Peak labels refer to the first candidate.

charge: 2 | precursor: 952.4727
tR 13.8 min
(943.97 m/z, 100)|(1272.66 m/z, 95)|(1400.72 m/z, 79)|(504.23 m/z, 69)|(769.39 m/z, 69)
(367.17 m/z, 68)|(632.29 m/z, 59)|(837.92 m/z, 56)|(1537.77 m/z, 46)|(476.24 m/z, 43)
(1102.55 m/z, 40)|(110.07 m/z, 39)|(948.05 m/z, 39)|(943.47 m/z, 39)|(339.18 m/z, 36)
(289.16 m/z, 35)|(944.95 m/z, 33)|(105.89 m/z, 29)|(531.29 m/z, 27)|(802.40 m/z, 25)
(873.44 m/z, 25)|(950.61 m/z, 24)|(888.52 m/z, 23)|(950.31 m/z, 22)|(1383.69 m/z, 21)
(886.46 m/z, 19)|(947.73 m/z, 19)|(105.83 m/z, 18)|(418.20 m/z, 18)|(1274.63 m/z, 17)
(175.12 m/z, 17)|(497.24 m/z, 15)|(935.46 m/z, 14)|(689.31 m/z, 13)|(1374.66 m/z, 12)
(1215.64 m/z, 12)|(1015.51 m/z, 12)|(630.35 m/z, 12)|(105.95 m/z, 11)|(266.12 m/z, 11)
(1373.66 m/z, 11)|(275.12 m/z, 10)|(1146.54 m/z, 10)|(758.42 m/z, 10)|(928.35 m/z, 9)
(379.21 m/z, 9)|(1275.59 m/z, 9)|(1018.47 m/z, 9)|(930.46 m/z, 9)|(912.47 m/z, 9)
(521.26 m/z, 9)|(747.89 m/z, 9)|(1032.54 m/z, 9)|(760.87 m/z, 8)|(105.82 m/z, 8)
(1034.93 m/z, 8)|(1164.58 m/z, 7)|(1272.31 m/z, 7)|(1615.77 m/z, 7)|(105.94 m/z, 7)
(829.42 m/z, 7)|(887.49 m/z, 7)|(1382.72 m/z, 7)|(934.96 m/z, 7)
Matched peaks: y1 175.12, y2 289.16, y3 418.20, y4 531.29, y5 630.35, y6 758.42, y8 1015.51, y9 1102.55, y10 1215.64, y11 1272.66, y12 1400.72, y13 1537.77, y13 2+ 769.39, y14 2+ 837.92, y15 2+ 873.44, b4 367.17, b5 504.23, b6 632.29, b7 689.31, b8 802.40, b10 1018.47, b11 1146.54, b13 1373.66, b15 1615.77, y12-H2O 1382.72, y12-NH3 1383.69, y13-NH3 2+ 760.87, a4 339.18, a5 476.24, precursor-H2O 2+ 943.47, precursor-NH3 2+ 943.97, int HQ 266.12, int HH 275.12, imm(H) 110.07, b13 iso1 1374.66
Match: SAAHHQGLSEQQVLENR, confident
Modifications: none; Calculated monoisotopic mass: 1902.9296 Da; Mass error: +0.6 ppm; Explained intensity: 74%; Bond coverage: 15 of 16

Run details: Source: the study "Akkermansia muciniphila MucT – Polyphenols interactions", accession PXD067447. This one is from Akkermansia muciniphila ATCC BAA-835. Recorded for this sample: strain: MucT (ATCC BAA-835); material: cells; medium: basal medium; treatment: vehicle control; time: 12 h. Proteins were subjected to digestion with trypsin. Setup: Orbitrap Exploris 480, HCD.